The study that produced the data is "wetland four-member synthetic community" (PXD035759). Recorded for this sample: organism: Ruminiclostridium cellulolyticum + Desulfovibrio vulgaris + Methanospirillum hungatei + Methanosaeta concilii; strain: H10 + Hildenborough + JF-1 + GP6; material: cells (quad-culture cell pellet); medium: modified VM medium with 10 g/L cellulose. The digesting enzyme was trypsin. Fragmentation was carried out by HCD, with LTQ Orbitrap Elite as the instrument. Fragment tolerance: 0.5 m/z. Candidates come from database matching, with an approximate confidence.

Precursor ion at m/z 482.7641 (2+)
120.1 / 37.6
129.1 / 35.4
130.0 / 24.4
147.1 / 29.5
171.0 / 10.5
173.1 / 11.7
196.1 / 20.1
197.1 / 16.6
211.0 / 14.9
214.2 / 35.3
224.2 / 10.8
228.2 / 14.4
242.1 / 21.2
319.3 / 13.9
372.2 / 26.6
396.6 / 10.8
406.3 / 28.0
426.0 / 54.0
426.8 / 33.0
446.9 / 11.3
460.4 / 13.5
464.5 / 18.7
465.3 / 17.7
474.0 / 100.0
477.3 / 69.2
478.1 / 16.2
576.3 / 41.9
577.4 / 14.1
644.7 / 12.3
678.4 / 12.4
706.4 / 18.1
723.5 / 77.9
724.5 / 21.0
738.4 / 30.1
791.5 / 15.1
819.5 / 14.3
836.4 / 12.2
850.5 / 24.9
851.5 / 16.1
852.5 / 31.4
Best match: QLFVASSGR
Match confidence: 99%
Chemical formula: C42H69N13O13 | Theoretical neutral mass: 963.5138 Da | Matched intensity: 54% | Backbone bonds with an ion: 6 of 8 | Taxon: Nitratidesulfovibrio vulgaris | Neutral mass: 963.514 Da
Marked peaks:
319.3: y3
406.3: y4
477.3: y5
576.3: y6
723.5: y7
836.4: y8
242.1: b2
706.4: y7-NH3
819.5: y8-NH3
224.2: b2-H2O
372.2: b3-NH3
214.2: a2
474.0: p-H2O(2+)
120.1: imm. F
478.1: y5+i
577.4: y6+i
724.5: y7+i